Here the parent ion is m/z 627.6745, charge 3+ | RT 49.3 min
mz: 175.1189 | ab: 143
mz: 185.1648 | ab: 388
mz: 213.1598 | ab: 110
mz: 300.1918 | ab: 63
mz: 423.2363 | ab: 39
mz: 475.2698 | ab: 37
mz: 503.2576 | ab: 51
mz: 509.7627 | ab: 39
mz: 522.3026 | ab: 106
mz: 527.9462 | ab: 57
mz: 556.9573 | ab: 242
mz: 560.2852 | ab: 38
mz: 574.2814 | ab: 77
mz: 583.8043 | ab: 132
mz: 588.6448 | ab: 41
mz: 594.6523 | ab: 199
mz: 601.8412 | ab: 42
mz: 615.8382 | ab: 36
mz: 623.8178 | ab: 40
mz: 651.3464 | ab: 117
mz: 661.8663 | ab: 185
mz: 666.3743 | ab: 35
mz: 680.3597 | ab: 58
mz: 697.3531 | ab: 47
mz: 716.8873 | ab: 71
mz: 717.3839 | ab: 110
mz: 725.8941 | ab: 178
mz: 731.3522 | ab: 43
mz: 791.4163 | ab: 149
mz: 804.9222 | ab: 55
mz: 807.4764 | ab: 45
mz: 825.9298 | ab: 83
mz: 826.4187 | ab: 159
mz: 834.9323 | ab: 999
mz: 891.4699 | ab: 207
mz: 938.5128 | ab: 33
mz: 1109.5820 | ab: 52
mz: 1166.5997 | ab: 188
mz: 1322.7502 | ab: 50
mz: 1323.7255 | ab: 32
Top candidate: VISMQK(me2)GGNMK(me2)EVFTR (prob. 90%)
Monoisotopic mass: 1880.0012 Da | Bonds covered: 13 of 15 | Protein match: Creatine kinase B-type (Ckb, Q04447) | Location: 237-252 | Organism: Mus musculus | Neutral mass: 1880.002 Da | Order not shown by the fragments: G8-N9, F14-T15
Peak assignments: 175.12 [y1] | 423.24 [y3] | 522.30 [y4] | 651.35 [y5] | 807.48 [y6] | 938.51 [y7] | 1109.58 [y9] | 1166.60 [y10] | 583.80 [y10^2+] | 661.87 [y11^2+] | 725.89 [y12^2+] | 791.42 [y13^2+] | 527.95 [y13^3+] | 834.93 [y14^2+] | 556.96 [y14^3+] | 891.47 [y15^2+] | 594.65 [y15^3+] | 213.16 [b2] | 300.19 [b3] | 615.84 [b11^2+] | 680.36 [b12^2+] | 716.89 [y12-H2O^2+] | 717.38 [y12-NH3^2+] | 825.93 [y14-H2O^2+] | 826.42 [y14-NH3^2+] | 185.16 [a2]

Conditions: The sample was sourced from Mus musculus. Sample conditions: strain: C57BL/6; material: primary cortical neurons (embryonic, 7 days in vitro); medium: neurobasal medium with B27; extract: N-terminal peptide enrichment (TAILS); fraction: fraction 2. Proteolysis: trypsin. Instrument: LTQ Orbitrap; fragmentation: HCD.